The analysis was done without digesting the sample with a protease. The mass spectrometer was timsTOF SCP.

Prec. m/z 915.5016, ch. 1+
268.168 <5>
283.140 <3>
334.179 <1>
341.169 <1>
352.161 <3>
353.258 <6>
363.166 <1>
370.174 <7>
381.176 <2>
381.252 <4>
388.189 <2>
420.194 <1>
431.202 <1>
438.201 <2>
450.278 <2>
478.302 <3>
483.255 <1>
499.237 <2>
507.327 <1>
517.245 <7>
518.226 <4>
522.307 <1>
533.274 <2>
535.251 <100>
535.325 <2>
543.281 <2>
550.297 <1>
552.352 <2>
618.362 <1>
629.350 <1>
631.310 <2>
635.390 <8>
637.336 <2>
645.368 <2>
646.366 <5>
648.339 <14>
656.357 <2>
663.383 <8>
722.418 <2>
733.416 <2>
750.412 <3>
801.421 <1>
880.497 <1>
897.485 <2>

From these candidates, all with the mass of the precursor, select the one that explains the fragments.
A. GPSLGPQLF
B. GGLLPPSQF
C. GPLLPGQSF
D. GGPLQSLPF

Candidate C.

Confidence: near certain
Peak identities: b3 268.168, int(PGQ) 283.140, a4 353.258, y3-H2O 363.166, int(PGQS) 370.174, y3 381.176, b4 381.252, y4-H2O 420.194, y4 438.201, b5 478.302, a6 507.327, y5-H2O 517.245, y5-NH3 518.226, y5 535.251, b6 535.325, y6-NH3 631.310, a7 635.390, b7-H2O 645.368, b7-NH3 646.366, y6 648.339, b7 663.383, a8 722.418, b8 750.412, precursor-H2O 897.485